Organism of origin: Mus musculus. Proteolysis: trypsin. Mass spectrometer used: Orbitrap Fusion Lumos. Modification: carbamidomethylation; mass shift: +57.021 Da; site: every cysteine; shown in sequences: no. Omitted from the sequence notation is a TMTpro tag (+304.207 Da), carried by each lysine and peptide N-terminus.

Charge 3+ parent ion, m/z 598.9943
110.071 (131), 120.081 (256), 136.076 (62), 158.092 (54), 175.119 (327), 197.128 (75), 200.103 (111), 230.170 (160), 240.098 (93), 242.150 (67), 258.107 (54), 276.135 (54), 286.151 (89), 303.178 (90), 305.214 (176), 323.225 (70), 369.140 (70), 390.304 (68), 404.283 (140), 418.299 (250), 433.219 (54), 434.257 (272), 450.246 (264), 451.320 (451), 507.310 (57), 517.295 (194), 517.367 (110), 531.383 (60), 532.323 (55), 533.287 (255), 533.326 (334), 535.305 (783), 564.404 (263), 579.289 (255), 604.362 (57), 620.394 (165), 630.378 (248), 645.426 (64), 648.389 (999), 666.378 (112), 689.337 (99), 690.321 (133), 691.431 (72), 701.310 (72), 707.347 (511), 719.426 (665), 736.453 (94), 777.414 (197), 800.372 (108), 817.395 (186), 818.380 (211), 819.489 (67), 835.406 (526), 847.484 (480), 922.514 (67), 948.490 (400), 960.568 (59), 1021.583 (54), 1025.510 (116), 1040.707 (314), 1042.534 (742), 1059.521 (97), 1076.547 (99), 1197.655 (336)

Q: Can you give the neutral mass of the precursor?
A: The calculation (m/z − 1.00728) × 3 returns 1793.961 Da.

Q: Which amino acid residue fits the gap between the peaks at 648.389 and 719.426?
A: For a gap of 71.037, the match is alanine (A), with residue mass 71.037.

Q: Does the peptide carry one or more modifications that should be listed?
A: No.

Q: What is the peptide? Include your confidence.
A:
1) ETLAQLQQEFQR, 99%

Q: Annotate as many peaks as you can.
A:
648.39 b3
535.31 b2
719.43 b4
835.41 y6
707.35 y5
847.48 b5
948.49 y7
175.12 y1
434.26 b1
450.25 y3
120.08 immonium F
579.29 y4
630.38 b3-H2O
818.38 y6-NH3
517.30 b2-H2O
817.40 y6-H2O
305.21 tag ion
620.39 a3
690.32 y5-NH3
200.10 internal-AQ
1076.55 y8
689.34 y5-H2O
1059.52 y8-NH3
240.10 internal-QE-H2O
303.18 y2
286.15 y2-NH3
691.43 a4
819.49 a5
242.15 internal-QL
960.57 b6
507.31 a2
433.22 y3-NH3
276.14 internal-FQ
258.11 internal-QE
158.09 y1-NH3

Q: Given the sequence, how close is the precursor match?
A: The error is +0.8 ppm relative to the theoretical m/z of 598.9938.

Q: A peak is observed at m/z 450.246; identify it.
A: The peak at m/z 450.246 is y3: the last 3 residues (FQR), charge 1+.